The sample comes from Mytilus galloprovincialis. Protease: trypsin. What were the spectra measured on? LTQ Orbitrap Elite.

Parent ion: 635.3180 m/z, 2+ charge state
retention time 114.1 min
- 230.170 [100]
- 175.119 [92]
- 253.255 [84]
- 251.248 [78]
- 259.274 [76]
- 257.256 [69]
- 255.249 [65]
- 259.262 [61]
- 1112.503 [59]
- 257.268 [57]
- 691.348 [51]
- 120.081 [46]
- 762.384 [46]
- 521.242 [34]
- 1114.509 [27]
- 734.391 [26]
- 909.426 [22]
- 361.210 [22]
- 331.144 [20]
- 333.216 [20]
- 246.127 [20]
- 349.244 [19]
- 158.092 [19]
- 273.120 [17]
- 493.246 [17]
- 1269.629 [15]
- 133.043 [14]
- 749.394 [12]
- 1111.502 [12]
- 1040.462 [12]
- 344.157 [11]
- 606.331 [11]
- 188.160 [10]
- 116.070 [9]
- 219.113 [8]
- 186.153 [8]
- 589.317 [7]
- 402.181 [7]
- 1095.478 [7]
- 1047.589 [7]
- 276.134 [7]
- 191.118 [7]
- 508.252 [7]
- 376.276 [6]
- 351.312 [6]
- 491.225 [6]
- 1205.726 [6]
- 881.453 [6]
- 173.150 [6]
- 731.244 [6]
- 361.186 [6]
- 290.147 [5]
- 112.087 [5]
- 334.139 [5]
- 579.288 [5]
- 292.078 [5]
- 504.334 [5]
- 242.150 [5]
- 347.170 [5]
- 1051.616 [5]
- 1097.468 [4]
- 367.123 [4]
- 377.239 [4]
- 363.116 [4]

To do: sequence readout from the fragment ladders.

At charge 2+, a precursor m/z of 635.3180 gives a neutral mass of 1268.621 Da.

y-ion ladder, read starting at the C-terminus, from H2O plus a proton (19.018):
y1 175.119: +156.101 = R
y2 290.147: +115.028 = D
y3 361.186: +71.039 = A
y4 508.252: +147.066 = F
y5 579.288: +71.036 = A
y7 749.394: +170.106 = a gap (could be A + V, or G + L/I, in either order)
y8 909.426: +160.032 = C(+57.02)
Step from the final y ion to the whole peptide (MH+): 360.20 = M with the terminal +229.16

b series (read from the N-terminus; start 1.007, a proton):
b1 361.210: +360.203 = M with the terminal +229.16
b2 521.242: +160.032 = C(+57.02)
b4 691.348: +170.106 = a gap (could be A + V, or G + L/I, in either order)
b5 762.384: +71.036 = A

From these steps alone: [TMT6plex]-MC[Carbamidomethyl][gap 170.106]AFADR.

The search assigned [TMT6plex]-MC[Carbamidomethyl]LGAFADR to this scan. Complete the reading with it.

- LG: calculated 170.106, observed 170.106
Whole peptide: calculated 1268.621 Da, measured 1268.621.

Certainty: 99%
Fragment annotation: y1 at 175.119, y2 at 290.147, y3 at 361.186, y4 at 508.252, y5 at 579.288, y7 at 749.394, y8 at 909.426, b1 at 361.210, b2 at 521.242, b4 at 691.348, b5 at 762.384, y1-NH3 at 158.092, y2-NH3 at 273.120, y3-NH3 at 344.157, y4-NH3 at 491.225, a1 at 333.216, a2 at 493.246, a3 at 606.331, a5 at 734.391, prec at 1269.629, int. LGA at 242.150, int. GAF at 276.134, int. C[Carbamidomethyl]LG at 331.144, int. FAD at 334.139, int. GAFA at 347.170, int. C[Carbamidomethyl]LGA at 402.181, immonium R-NH3 at 112.087, immonium F at 120.081, immonium C(cam) at 133.043, cleaved tag at 230.170